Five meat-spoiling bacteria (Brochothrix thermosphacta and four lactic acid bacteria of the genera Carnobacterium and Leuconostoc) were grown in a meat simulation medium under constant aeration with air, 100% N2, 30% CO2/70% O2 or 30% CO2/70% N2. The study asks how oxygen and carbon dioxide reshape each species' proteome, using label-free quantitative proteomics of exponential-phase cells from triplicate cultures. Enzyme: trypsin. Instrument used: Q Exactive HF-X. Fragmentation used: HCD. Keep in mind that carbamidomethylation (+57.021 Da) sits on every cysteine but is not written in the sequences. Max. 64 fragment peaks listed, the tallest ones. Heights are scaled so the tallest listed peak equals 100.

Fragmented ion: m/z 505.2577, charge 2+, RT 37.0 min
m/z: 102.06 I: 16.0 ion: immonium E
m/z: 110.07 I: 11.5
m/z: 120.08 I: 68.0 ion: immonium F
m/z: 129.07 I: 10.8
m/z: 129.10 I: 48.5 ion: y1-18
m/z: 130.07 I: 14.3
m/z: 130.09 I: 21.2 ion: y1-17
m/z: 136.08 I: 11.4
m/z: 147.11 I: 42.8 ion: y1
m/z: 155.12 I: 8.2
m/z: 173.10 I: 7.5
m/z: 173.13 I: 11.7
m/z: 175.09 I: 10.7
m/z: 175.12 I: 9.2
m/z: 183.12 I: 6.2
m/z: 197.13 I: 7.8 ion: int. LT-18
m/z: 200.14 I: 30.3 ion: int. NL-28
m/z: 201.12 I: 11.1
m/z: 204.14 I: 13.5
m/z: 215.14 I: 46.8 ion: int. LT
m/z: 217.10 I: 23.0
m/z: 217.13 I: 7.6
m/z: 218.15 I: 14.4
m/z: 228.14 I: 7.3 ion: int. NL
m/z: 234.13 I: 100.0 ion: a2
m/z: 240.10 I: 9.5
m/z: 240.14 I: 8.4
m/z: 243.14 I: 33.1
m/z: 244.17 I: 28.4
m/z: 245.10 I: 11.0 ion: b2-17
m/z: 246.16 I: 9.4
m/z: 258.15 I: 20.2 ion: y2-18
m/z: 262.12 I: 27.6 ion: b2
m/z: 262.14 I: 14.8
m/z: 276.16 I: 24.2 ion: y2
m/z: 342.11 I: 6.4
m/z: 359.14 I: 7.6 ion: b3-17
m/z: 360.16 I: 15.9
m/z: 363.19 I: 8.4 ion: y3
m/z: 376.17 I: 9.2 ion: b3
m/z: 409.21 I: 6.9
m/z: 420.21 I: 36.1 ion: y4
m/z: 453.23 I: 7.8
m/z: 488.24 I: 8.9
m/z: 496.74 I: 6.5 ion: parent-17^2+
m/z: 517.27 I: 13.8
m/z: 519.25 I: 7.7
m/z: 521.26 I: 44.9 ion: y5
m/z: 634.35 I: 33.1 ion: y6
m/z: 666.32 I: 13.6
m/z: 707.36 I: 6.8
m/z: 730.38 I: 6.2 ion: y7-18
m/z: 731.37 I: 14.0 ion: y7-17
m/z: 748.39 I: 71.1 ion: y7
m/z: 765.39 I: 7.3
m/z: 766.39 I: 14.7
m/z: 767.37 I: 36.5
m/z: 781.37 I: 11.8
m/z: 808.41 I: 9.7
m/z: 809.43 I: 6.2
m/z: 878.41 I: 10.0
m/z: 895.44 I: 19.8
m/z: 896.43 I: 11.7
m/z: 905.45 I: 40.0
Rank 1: NFNLTGSEK
Confidence in the match: high, 99%
Not ruled out: none
Formula: C43H68N12O16; Precursor error: +13.1 ppm; Share of listed intensity explained: 57%; Species: Carnobacterium divergens; Precursor neutral mass: 1008.501 Da; Residues whose order the peaks leave open: N1-F2